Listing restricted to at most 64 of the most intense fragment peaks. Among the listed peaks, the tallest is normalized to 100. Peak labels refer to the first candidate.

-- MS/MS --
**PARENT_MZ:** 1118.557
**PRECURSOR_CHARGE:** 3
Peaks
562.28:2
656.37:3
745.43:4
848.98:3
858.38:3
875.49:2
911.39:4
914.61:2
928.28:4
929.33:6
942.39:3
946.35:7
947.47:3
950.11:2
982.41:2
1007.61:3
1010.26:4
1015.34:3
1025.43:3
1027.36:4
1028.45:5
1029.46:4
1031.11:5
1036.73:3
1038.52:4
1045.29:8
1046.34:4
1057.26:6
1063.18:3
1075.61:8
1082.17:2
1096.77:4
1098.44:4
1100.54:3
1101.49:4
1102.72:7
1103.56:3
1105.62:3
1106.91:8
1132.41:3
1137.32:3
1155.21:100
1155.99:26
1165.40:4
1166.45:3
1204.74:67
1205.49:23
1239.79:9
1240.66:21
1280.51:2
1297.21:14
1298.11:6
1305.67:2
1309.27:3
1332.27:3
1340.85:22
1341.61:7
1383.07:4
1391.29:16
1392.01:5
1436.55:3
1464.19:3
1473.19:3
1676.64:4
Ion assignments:
- 1155.21: y20 2+
- 1204.74: y21 2+
- 1340.85: y24 2+
- 1391.29: y25 2+
- 1297.21: y23 2+
- 1239.79: y22 2+
- 1045.29: b9
- 946.35: b8
- 1046.34: b9 isotope
- 745.43: y6
- 1132.41: b10
- 1063.18: y18 2+
- 656.37: b5-H2O
- 947.47: b8 isotope
- 914.61: y15 2+
- 1280.51: y10
- 875.49: b7
Best candidate: VFYYTSNAVSPPVTLFMGVDKYENEELIK, probability 98%
Modifications: none
Formula: C156H233N33O47S
Cleavages seen: 11 of 28
Source protein: Coiled-coil domain-containing protein 25 (BEMITA_LOCUS1602, A0A9P0EZJ2)
Location: 2-30
Residues the ladder does not order: V1-Y4, P12-T14, L15-V19, D20-E23, N24-K29

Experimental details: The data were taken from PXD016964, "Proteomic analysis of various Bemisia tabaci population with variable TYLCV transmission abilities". Source organism: Bemisia tabaci. Sample details: material: whole adult insects; medium: cotton seedlings. Digestion was done with trypsin. Measurements were performed with LTQ Orbitrap Velos as the instrument. Fragments were measured at unit resolution, so match them within 0.5 m/z.